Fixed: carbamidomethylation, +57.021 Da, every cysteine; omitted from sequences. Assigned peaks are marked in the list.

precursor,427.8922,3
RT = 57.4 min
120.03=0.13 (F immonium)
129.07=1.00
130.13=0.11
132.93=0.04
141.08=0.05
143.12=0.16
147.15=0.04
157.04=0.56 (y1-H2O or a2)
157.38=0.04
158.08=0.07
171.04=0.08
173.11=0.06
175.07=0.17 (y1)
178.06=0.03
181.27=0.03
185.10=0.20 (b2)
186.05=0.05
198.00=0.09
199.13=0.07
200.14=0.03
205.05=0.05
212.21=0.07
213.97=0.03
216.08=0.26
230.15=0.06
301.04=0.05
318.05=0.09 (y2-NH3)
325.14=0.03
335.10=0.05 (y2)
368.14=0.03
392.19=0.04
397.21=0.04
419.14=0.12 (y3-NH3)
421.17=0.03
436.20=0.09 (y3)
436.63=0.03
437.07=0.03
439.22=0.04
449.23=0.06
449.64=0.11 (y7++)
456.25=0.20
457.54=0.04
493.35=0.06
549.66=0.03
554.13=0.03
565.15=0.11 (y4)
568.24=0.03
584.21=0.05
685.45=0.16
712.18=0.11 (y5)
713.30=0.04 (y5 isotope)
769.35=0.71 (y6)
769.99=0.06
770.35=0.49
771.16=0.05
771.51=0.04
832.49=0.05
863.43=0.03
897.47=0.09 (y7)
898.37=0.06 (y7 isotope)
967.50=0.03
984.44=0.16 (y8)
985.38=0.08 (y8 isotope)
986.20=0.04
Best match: LALSKGFETCR
Probability correct: 0.99
Mods: only the fixed ones
Elemental formula: C55H92N16O17S
Precursor mass error: +0.0 ppm
Intensity explained: 41%
Source protein: CD44 antigen (Cd44, P15379)
Residues: 70-80
Observed mass: 1280.655 Da

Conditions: Taxon: Mus musculus. The digest was prepared with trypsin. The fragment scans are low resolution (about ±0.5 m/z).